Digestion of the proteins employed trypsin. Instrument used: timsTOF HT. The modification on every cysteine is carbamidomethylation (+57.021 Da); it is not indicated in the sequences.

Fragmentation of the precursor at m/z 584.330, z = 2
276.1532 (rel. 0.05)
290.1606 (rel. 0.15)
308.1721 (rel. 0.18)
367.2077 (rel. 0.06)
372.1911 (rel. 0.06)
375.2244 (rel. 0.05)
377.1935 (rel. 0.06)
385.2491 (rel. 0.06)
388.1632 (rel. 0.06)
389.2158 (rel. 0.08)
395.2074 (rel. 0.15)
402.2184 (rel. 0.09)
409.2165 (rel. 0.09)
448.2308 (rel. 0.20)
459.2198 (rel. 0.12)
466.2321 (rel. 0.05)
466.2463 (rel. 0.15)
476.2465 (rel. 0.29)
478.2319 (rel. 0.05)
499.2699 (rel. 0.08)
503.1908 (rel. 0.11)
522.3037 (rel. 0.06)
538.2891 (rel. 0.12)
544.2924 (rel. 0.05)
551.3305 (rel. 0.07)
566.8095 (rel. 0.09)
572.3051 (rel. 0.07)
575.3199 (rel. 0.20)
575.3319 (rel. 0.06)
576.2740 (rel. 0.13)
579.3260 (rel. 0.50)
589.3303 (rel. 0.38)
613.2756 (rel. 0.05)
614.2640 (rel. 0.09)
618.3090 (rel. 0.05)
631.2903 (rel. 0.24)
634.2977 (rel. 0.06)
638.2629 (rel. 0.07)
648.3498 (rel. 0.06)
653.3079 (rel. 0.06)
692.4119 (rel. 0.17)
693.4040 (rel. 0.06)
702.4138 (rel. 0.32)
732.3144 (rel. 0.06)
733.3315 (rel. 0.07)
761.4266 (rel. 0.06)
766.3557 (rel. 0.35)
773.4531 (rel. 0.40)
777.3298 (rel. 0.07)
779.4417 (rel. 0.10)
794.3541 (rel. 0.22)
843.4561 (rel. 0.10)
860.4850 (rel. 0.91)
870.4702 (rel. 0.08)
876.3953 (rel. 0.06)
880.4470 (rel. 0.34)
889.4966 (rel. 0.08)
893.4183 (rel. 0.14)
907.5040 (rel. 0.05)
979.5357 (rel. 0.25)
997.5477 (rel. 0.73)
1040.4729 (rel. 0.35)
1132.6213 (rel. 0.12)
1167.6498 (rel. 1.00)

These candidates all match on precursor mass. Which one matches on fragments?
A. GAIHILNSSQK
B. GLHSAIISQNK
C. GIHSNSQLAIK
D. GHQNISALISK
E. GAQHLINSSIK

B, that is, GLHSAIISQNK. b and y ions matched: 0 for A, 15 for B, 6 for C, 0 for D and 0 for E.

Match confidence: 99%
Identified fragments: 389.2158 [y3 +QNK]; 476.2465 [y4 +S]; 589.3303 [y5 +I]; 702.4138 [y6 +I]; 773.4531 [y7 +A]; 860.4850 [y8 +S]; 997.5477 [y9 +H]; 499.2699 [y9++]; 308.1721 [b3 +GLH]; 395.2074 [b4 +S]; 466.2463 [b5 +A]; 579.3260 [b6 +I]; 692.4119 [b7 +I]; 779.4417 [b8 +S]; 907.5040 [b9 +Q]; 372.1911 [y3-NH3]; 459.2198 [y4-NH3]; 572.3051 [y5-NH3]; 843.4561 [y8-NH3]; 979.5357 [y9-H2O]; 377.1935 [b4-H2O]; 448.2308 [b5-H2O]; 761.4266 [b8-H2O]; 889.4966 [b9-H2O]; 367.2077 [a4]; 551.3305 [a6]; 575.3199 [parent-H2O++]; 1167.6498 [parent]